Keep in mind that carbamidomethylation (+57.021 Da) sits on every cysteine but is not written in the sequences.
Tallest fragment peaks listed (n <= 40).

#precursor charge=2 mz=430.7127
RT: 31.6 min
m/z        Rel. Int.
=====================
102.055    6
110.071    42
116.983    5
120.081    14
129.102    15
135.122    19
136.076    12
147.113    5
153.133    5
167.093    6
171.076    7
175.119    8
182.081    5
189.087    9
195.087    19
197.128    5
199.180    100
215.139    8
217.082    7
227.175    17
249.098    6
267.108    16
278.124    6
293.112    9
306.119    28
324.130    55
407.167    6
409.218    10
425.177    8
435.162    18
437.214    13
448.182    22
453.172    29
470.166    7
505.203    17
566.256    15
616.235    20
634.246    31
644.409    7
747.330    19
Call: LLEGHEY (50%) or LIEGHEY (50%)
The I/L forms fit the peaks equally well.
Measured neutral mass: 859.411 Da
Interpreted peaks for the leading candidate:
imm(E) 102.055
imm(H) 110.071
imm(Y) 136.076
GH-CO internal 167.093
y1 182.081
GH internal 195.087
a2 199.180
b2 227.175
HE-H2O internal 249.098
HE internal 267.108
y2-H2O 293.112
EGH-H2O internal 306.119
EGH internal 324.130
LEGH internal 437.214
y3 448.182
EGHE internal 453.172
y4 505.203
y5-H2O 616.235
y5 634.246
y6 747.330

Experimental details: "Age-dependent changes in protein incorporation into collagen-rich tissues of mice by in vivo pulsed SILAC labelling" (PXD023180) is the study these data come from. Organism of origin: Mus musculus. Conditions of this sample: treatment: pulsed SILAC heavy lysine diet. Peptides were produced with trypsin as the protease. The spectra were recorded with HCD fragmentation.